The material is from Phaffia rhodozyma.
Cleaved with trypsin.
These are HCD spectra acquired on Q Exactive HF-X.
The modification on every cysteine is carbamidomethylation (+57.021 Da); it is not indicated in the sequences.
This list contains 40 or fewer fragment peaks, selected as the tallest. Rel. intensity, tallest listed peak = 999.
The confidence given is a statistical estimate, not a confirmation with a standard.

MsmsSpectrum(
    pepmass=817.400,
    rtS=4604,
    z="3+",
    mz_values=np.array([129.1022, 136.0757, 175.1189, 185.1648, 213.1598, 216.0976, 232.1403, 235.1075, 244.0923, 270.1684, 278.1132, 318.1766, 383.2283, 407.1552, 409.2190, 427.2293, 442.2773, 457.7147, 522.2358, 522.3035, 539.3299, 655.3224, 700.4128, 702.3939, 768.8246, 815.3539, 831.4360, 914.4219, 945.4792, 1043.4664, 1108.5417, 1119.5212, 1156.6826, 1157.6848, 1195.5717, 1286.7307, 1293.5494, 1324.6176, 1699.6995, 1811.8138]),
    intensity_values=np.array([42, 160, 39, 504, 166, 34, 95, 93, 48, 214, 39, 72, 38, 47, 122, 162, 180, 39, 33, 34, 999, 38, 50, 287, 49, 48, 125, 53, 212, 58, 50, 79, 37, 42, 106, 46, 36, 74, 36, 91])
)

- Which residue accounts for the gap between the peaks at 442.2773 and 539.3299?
  Taking the difference yields 97.0526, in agreement with proline (P), residue mass 97.0528.

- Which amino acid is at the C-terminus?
  Residue: arginine (R).

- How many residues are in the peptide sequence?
  20 residues.

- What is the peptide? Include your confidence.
  LVPSK(gg)PMCVESYNEYPPLGR
Confidence: firm

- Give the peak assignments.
  Imm-Y (136.08) | y1 (175.12) | a2 (185.16) | b2 (213.16) | internal NE-CO (216.10) | y2 (232.14) | internal NE (244.09) | y5 2+ (270.17) | internal YN (278.11) | internal YNE (407.16) | internal PSK(gg)-H2O (409.22) | internal PSK(gg) (427.23) | y4 (442.28) | y5-NH3 (522.30) | y5 (539.33) | internal PSK(gg)PM (655.32) | y6 (702.39) | internal PSK(gg)PMC (815.35) | y7 (831.44) | y8 (945.48) | y9 (1108.54) | y18 2+ (1119.52) | y10 (1195.57) | y11 (1324.62) | y15 (1811.81)

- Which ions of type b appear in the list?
  b2.